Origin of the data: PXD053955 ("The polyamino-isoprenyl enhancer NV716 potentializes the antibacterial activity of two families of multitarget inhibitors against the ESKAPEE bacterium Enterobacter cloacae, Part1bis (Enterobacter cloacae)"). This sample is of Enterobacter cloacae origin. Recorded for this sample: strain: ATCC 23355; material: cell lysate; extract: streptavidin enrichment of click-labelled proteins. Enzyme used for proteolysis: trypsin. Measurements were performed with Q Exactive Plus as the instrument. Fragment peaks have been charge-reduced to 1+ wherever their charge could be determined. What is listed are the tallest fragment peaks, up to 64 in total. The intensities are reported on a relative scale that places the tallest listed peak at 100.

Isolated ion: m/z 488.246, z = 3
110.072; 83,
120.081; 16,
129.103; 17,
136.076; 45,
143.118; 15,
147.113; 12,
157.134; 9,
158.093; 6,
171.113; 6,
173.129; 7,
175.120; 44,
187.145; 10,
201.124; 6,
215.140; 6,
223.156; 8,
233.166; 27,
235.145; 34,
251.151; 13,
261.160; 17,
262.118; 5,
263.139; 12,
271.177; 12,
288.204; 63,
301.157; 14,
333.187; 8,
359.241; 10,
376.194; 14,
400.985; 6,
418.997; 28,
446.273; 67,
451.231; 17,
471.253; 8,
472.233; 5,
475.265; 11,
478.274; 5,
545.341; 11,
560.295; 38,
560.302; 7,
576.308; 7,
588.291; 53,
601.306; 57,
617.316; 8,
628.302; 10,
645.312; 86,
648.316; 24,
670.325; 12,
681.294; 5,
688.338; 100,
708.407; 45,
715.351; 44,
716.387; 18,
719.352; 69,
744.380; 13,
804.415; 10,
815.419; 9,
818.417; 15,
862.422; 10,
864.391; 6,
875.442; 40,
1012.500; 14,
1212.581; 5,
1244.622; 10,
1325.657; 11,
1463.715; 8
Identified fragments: imm(H) = 110.07 | internal VA-CO = 143.12 | y1-NH3 = 158.09 | internal VA = 171.11 | y1 = 175.12 | a2 = 223.16 | b2 = 251.15 | y2-NH3 = 271.18 | y2 = 288.20 | y3 = 359.24 | b4 = 451.23 | y4-NH3 = 471.25 | a5 = 560.30 | b5 = 588.29 | a6 = 617.32 | b6 = 645.31 | y5 = 648.32 | a7 = 716.39 | y6 = 719.35 | b7 = 744.38 | b8 = 815.42 | y7 = 818.42 | y8 = 875.44 | y9 = 1012.50 | y11 = 1212.58 | y12 = 1325.66
Rank 1: HLEAHGVAC[+57.0215]EAIR
Confidence: 99%
Not ruled out: none
PTMs: carbamidomethylation on C9 | Molecular formula: C61H99N21O19S | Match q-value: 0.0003 | Stretches of unproven order: E3-A4, C9-E10